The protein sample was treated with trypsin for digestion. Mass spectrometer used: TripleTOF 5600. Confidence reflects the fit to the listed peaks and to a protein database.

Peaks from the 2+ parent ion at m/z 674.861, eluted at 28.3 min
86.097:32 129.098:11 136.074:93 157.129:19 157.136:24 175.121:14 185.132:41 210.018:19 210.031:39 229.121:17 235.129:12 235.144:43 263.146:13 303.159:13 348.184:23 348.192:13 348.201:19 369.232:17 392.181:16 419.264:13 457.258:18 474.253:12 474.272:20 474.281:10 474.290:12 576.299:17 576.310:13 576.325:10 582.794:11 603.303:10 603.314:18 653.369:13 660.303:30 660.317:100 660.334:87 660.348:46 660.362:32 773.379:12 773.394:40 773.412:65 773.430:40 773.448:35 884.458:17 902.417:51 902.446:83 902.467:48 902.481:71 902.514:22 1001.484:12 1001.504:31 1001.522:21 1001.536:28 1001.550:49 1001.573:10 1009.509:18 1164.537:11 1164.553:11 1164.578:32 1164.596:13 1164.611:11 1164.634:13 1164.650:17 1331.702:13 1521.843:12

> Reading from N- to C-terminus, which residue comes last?
Arginine, i.e. R.

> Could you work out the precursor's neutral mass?
1347.707 Da, obtained as 2 × (m/z − 1.00728).

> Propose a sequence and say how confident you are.
IAYVEIGEPTTR [firm, 99%]

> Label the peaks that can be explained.
- y1, 175.121
- y4, 474.272
- y5, 603.314
- y6, 660.334
- y7, 773.412
- y8, 902.467
- y9, 1001.522
- y10, 1164.596
- y10²⁺, 582.794
- b2, 185.132
- b3, 348.192
- b5, 576.299
- y8-H2O, 884.458
- a2, 157.136
- int. YVE, 392.181
- immonium L/I, 86.097
- immonium Y, 136.074

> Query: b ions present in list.
b2, b3 and b5.